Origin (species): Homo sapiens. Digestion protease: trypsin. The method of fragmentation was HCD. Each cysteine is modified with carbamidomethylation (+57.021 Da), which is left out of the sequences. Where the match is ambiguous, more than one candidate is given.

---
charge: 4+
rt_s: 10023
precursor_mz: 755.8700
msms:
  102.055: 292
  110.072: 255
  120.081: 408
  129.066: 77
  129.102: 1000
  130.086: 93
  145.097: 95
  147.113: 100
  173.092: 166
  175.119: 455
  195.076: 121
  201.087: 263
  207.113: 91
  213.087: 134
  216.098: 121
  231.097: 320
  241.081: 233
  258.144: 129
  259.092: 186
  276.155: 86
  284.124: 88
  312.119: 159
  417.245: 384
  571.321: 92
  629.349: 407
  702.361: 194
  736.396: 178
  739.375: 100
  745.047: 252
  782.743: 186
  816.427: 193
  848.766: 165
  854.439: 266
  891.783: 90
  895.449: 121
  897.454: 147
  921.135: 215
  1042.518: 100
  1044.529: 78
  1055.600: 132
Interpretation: EEAEN(+0.98)TLQSFRQDVDNASLARLDLER (45%) / EEAENTLQ(+0.98)SFRQDVDNASLARLDLER (20%) / EEAENTLQSFRQ(+0.98)DVDNASLARLDLER (20%) / something unlisted (15%)
Positional isomers that this scan does not fully resolve.
Protein match: Vimentin (VIM, P08670) | Residues: 197-222 | Protein's organism: Homo sapiens | Precursor neutral mass: 3019.451 Da
Peaks accounted for under the best match: 175.12 is y1, 120.08 is Imm-F, 629.35 is y11^2, 417.25 is y3, 231.10 is a2, 102.06 is a1, 201.09 is int. EA, 745.05 is y19^3, 241.08 is b2-18, 702.36 is y18^3, 816.43 is y21^3, 259.09 is b2, 782.74 is y20^3, 736.40 is y13^2, 173.09 is int. EA-28, 312.12 is b3-18, 216.10 is int. QS, 1044.53 is y18-17^2